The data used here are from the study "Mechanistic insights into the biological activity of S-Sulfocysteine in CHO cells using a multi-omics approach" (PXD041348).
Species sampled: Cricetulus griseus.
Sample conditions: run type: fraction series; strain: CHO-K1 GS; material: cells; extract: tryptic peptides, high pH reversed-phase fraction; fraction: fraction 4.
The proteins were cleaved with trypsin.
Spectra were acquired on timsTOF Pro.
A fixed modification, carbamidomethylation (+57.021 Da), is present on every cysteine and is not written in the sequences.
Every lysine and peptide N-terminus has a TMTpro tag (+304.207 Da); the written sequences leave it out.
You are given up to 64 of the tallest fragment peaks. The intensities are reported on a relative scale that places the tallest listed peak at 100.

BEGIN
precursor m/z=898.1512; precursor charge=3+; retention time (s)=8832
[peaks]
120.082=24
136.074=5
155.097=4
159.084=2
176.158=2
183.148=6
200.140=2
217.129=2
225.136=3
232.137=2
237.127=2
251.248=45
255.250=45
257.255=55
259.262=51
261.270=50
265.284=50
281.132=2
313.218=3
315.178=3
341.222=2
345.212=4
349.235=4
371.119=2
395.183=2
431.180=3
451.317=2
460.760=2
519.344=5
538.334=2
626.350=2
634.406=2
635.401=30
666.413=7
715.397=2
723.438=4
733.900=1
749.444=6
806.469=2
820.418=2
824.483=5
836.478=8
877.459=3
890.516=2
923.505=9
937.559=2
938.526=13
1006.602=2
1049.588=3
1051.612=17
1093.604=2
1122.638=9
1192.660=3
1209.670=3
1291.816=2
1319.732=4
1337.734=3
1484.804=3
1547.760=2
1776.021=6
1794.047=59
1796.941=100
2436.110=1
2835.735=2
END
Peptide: TLFGTNLASQFDGLSSNPSK 99%
Modifications: only the fixed ones
Calculated mass: 2691.4365 Da
Mass error: -1.8 ppm
Observed mass: 2691.432 Da
Order taken from the database: T1-L2, G13-L14, P18-S19
Peaks accounted for:
mz,ion
451.317,y1
635.401,y3
749.444,y4
836.478,y5
923.505,y6
1093.604,y8
519.344,b2
666.413,b3
723.438,b4
824.483,b5
938.526,b6
1051.612,b7
1122.638,b8
1209.670,b9
1337.734,b10
1484.804,b11
806.469,b5-18
1192.660,b9-17
1319.732,b10-18
120.082,Imm-F